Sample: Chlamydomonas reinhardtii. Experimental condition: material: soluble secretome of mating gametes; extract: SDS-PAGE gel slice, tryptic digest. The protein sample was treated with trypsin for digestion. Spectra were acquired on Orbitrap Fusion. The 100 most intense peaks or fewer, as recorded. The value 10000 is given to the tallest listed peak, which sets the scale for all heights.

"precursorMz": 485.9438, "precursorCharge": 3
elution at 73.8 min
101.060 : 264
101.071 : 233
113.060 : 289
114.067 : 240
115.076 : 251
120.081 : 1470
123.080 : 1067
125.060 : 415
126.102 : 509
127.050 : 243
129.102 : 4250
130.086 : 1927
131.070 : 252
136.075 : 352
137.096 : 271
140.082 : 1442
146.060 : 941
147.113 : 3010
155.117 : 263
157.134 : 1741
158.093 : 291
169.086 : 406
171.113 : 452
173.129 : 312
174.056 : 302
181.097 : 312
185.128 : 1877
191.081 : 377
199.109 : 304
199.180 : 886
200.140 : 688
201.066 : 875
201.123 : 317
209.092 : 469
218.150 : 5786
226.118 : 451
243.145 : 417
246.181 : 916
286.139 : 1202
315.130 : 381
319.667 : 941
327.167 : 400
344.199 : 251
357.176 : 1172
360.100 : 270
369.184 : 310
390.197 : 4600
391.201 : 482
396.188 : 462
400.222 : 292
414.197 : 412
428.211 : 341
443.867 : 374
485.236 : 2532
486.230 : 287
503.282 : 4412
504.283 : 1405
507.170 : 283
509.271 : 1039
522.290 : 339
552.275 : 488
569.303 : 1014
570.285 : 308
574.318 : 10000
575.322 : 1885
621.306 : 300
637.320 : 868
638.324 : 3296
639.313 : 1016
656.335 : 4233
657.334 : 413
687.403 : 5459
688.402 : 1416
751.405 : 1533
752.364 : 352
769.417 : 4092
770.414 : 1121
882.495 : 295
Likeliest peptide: NKPTAGSIIALGDAK
Confidence in the match: almost certain, 99%
Other contenders: none in contention
Molecular formula: C63H110N18O21
Calculated monoisotopic mass: 1454.8093 Da
Precursor error: +0.2 ppm
Intensity explained: 77%
Bond coverage: 9 of 14
Protein's organism: Chlamydomonas reinhardtii
Order not shown by the fragments: N1-K2, P3-G6, G12-D13
Fragment matches:
147.113,y(1)
218.150,y(2)
390.197,y(4)
503.282,y(5)
574.318,y(6)
687.403,y(7)
243.145,b(2)
569.303,b(6)
656.335,b(7)
769.417,b(8)
882.495,b(9)
129.102,y(1)-H2O
130.086,y(1)-NH3
200.140,y(2)-H2O
201.123,y(2)-NH3
226.118,b(2)-NH3
552.275,b(6)-NH3
638.324,b(7)-H2O
639.313,b(7)-NH3
319.667,b(7)-H2O++
751.405,b(8)-H2O
157.134,internal IA-CO
171.113,internal LG
181.097,internal PT-H2O
185.128,internal IA
199.109,internal PT
286.139,internal LGD
327.167,internal PTAG
357.176,internal ALGD
414.197,internal PTAGS
391.201,y(4) iso1
504.283,y(5) iso1
575.322,y(6) iso1
657.334,b(7) iso1
688.402,y(7) iso1
770.414,b(8) iso1